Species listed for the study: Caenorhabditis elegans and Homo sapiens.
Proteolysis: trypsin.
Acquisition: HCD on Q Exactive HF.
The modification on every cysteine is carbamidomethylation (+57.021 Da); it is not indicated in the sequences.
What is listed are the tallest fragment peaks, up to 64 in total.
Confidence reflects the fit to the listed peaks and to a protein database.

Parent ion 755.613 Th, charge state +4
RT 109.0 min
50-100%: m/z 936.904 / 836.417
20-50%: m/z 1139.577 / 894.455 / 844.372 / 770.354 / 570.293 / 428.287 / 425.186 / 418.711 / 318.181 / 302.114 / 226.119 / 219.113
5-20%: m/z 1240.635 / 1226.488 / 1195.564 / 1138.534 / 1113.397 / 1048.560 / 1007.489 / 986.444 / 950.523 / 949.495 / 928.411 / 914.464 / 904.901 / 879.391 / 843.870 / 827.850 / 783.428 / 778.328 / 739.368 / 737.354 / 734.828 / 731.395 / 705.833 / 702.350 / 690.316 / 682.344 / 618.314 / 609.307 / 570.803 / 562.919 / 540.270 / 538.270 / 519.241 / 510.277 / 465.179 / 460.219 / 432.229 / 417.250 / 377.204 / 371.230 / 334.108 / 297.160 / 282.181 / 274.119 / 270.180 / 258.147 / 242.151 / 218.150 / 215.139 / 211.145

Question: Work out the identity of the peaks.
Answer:
y3 +TEK	377.204
y4 +Y	540.270
y6 +AA	682.344
y7 +G	739.368
y8 +P	836.417
y8++	418.711
y9 +L	949.495
y10 +V	1048.560
b2 +AF	219.113
b3 +V	318.181
b4 +V	417.250
b14++	705.833
b15++ +E	770.354
b16++ +M(ox)	843.870
b16+++	562.919
b17++ +A	879.391
b18++ +D	936.904
b19++ +V	986.444
y2-H2O	258.147
int(LP)	211.145
int(PGA)	226.119
int(M(ox)AD)	334.108
int(PGAAY)	460.219
b16++ isotope	844.372

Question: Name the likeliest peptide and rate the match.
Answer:
  AFVVYQGHHGDAGAEM(ox)ADVVLPGAAYTEK (very high)

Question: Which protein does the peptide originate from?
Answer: NADH-ubiquinone oxidoreductase 75 kDa subunit, mitochondrial (nuo-5, Q9N4Y8, Caenorhabditis elegans), residues 564 to 592.

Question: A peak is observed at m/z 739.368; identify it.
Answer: m/z 739.368 corresponds to y7, i.e. the last 7 residues (GAAYTEK), charge 1+.

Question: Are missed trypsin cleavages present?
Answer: Count: 0.

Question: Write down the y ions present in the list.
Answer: y3, y4, y6, y7, y8, y9 and y10.